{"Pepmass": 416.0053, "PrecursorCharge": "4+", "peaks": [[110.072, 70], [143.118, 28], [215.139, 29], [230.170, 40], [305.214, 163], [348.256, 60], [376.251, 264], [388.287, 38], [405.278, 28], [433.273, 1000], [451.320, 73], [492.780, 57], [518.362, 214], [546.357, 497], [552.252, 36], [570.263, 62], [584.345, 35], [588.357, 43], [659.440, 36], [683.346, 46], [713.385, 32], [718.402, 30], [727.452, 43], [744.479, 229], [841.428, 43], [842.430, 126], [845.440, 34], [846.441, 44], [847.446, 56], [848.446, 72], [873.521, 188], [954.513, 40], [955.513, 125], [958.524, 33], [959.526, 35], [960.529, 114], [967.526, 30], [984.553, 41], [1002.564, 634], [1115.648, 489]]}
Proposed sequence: (+304.21)-AGLLEEHRK(+304.21) - very high, 99%
Calculated monoisotopic mass: 1659.9917 Da | Precursor mass error: +0.2 ppm | Cleavages seen: 7 of 8 | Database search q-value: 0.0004 | Protein: Multifunctional fusion protein (ALDH4A1, A0A9F3QT64) | Location: 404-412 | Taxon: Python bivittatus | Stretches of unproven order: H7-R8
What each peak is: 110.072 [imm. H], 305.214 [cleaved tag], 348.256 [a1], 376.251 [b1], 405.278 [a2], 433.273 [b2], 451.320 [y1], 492.780 [y5-H2O(2+)], 518.362 [a3], 546.357 [b3], 552.252 [internal EEHR], 659.440 [b4], 727.452 [y3-NH3], 744.479 [y3], 873.521 [y4], 984.553 [y5-H2O], 1002.564 [y5], 1115.648 [y6]

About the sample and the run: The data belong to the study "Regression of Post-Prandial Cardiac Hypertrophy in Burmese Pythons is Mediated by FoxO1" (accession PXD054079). The sample under study is from Python bivittatus. The sample: material: heart ventricle tissue; mixed: pooled feeding timepoints (TMT multiplex). Protease: trypsin. MS used: Q Exactive HF-X. Charge deconvolution was applied to those fragments whose charge was readable.